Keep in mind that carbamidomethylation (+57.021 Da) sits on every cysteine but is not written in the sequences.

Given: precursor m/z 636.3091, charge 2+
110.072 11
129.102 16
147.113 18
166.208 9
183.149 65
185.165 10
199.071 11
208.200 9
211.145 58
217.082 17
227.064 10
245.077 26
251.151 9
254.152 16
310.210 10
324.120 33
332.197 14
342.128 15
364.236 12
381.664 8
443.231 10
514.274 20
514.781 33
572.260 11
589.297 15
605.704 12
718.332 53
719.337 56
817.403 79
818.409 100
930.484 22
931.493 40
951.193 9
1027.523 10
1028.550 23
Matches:
1. EDPLVEEQNAK (confidence 0.99)
Modifications: none
Elemental formula: C53H86N14O22
Precursor error: -0.4 ppm
Source protein: COX3 mRNA-specific translational activator PET494 (PET494, P07390)
Protein positions: 152-162
Protein's organism: Saccharomyces cerevisiae
Peak annotations:
129.10,y1-H2O
147.11,y1
183.15,int(PL-CO)
211.15,int(PL)
217.08,a2
227.06,b2-H2O
245.08,b2
310.21,int(PLV)
324.12,b3-H2O
332.20,y3
342.13,b3
443.23,y4-NH3
514.27,y9^2
572.26,y5-NH3
589.30,y5
718.33,y6
817.40,y7
930.48,y8
1027.52,y9

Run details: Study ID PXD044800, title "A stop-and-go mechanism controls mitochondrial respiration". This one is from Saccharomyces cerevisiae. The sample: material: mitochondria. Digest: trypsin. Instrument used: Orbitrap Exploris 480.